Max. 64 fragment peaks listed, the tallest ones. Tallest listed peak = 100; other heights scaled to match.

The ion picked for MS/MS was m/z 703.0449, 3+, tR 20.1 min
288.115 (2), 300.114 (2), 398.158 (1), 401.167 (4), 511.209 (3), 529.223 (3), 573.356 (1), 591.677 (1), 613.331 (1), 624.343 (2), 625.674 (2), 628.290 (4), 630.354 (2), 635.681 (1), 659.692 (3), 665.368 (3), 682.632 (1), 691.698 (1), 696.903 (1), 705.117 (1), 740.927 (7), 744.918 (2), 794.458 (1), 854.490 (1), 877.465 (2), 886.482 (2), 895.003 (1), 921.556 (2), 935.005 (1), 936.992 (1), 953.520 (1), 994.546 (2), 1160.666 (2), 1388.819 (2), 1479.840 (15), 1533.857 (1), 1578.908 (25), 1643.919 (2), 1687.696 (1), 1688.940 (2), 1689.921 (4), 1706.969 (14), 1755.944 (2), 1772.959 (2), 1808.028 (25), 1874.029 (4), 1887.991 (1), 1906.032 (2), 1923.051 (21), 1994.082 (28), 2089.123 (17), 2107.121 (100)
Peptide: (+42.01)-AADTQVSETLKRFAVKVTT
Match probability: 99%
PTMs: acetylation on the N-terminus
Molecular formula: C92H155N25O31
Error: -9.1 ppm
Explained intensity: 79%
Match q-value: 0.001
Source protein: Stalled ribosome sensor GCN1 (Gcn1, F1LRI5)
Position in protein: 2-20
Precursor neutral mass: 2106.113 Da
Order taken from the database: E8-K11, R12-T18
Annotated peaks:
ADT internal 288.115
b3 300.114
b4 401.167
b5-18 511.209
b5 529.223
y10-17^2 573.356
b6 628.290
y18^3 665.368
y12^2 696.903
y8 921.556
b17-18^2 935.005
y17-17^2 953.520
b18^2 994.546
y13 1479.840
y14 1578.908
y15-18 1688.940
y15-17 1689.921
y15 1706.969
y16 1808.028
y17-17 1906.032
y17 1923.051
y18 1994.082
precursor 2107.121

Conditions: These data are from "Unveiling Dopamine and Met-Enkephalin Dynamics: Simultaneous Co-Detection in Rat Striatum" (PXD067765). Taxonomy: Rattus norvegicus. Experimental condition: material: striatal slice releasate; extract: C18 microbead capture. No protease step here; the peptides were measured undigested. Note that the instrument was timsTOF Pro 2.